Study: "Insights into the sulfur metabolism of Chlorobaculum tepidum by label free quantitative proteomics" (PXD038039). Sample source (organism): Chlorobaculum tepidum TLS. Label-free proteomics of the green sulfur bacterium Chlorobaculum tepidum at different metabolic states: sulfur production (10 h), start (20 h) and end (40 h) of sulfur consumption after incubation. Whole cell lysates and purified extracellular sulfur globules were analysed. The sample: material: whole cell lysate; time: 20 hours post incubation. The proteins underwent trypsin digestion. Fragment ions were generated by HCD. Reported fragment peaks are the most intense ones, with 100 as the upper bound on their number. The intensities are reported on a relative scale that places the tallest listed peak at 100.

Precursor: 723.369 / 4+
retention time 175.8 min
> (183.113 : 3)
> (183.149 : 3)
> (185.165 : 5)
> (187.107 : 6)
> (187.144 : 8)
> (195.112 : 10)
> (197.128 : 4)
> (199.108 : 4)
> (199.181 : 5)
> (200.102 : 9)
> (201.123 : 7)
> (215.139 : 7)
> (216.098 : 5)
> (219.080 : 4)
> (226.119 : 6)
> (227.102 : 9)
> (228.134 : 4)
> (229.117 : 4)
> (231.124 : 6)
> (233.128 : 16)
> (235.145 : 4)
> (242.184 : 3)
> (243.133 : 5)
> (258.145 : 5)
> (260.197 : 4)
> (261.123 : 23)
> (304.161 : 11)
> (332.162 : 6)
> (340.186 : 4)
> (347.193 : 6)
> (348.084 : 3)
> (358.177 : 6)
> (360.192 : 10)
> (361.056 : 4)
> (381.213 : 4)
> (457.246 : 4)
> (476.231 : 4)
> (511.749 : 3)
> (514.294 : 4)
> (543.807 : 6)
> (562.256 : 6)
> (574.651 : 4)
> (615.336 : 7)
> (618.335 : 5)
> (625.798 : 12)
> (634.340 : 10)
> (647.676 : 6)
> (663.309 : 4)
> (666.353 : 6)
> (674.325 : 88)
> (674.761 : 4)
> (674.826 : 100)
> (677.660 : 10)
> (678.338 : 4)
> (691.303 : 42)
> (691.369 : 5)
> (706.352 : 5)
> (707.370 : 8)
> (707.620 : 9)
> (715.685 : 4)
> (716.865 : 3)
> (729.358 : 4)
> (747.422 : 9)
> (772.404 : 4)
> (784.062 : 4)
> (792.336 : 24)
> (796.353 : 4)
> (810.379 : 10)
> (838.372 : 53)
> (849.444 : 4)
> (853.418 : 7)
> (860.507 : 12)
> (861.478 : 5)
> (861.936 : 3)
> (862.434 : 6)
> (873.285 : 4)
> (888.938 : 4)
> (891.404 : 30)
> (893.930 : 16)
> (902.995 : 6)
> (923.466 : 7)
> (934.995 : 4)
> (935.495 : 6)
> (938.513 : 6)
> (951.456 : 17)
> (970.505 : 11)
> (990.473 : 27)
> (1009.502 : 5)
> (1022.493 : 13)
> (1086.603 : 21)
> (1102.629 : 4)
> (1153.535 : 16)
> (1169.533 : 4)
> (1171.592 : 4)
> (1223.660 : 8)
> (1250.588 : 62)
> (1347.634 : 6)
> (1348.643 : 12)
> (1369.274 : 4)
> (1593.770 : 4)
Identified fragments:
347.19,y3+ +AEK
634.34,y6+ +SSI
747.42,y7+ +L
860.51,y8+ +I
1086.60,y10+ +PE
543.81,y10++
1223.66,y11+ +H
861.48,y15++
574.65,y15+++
935.00,y16++ +M[Oxidation]
970.51,y17++ +A
562.26,b4+
691.30,b5+ +E
838.37,b6+ +F
951.46,b7+ +L
476.23,b7++
1022.49,b8+ +A
511.75,b8++
1169.53,b9+ +M[Oxidation]
677.66,b16+++
258.15,y2-H2O+
903.00,y16-CH4SO++
938.51,y17-CH4SO++
893.93,b14-H2O++
663.31,a5+
810.38,a6+
923.47,a7+
707.37,precursor-CH4SO++++
332.16,LAM[Oxidation] internal
340.19,PEI internal
707.62,precursor-CH4SO++++ M+1
935.50,y16++ M+1
Peptide call: RFEEEFLAM[Oxidation]LEQKHPEILSSIAEK (confident)
PTMs: oxidation on M9 | Chemical formula: C129H204N32O41S | Theoretical neutral mass: 2889.4582 Da | Intensity explained: 33% | Backbone bonds with an ion: 12 of 23 | Source protein: ATP synthase subunit alpha (atpA, Q8KAW8) | Organism: Chlorobaculum tepidum | Observed mass: 2889.447 Da